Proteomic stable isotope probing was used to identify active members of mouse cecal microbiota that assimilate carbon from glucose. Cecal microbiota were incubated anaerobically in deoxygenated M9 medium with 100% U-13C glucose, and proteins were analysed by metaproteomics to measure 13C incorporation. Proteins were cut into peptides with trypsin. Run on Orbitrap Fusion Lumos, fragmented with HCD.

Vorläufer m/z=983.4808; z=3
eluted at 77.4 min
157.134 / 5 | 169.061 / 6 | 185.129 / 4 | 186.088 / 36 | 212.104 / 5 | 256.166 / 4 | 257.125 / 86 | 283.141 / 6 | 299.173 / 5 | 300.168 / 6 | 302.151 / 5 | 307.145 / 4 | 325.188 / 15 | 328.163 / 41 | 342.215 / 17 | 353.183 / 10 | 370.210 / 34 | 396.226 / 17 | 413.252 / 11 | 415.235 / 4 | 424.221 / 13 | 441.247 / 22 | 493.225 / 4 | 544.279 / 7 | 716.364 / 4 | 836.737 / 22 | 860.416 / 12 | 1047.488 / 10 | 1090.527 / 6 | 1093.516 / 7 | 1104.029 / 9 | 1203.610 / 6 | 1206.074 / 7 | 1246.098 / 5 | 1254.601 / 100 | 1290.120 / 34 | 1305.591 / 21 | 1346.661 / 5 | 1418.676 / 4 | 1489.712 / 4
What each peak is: 157.13 (internal-AI-CO), 169.06 (b2-NH3), 185.13 (internal-AI), 186.09 (b2), 256.17 (internal-AIA), 257.13 (b3), 299.17 (internal-NAI), 302.15 (internal-PGF), 307.15 (y2), 342.22 (a4), 353.18 (b4-NH3), 370.21 (b4), 413.25 (a5), 415.24 (internal-PGFI), 424.22 (b5-NH3), 441.25 (b5), 493.23 (y3), 544.28 (internal-PGFIE), 1047.49 (y18^2+), 1093.52 (y8), 1104.03 (y19^2+), 1206.07 (y21^2+), 1246.10 (y22-NH3^2+), 1254.60 (y22^2+), 1290.12 (y23^2+), 1305.59 (y10), 1346.66 (y24^2+), 1418.68 (y11), 1489.71 (y12)
Proposed peptide: ANAIAPGFIETAMTAALPDSVREEWC[+57.0215]K 0.99
Chemical formula: C129H202N34O41S2 | Share of listed intensity explained: 78% | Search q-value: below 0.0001 | Neutral mass: 2947.421 Da | Order taken from the database: A1-N2, G7-F8, E10-A15, P18-D19, S20-E24, C26-K27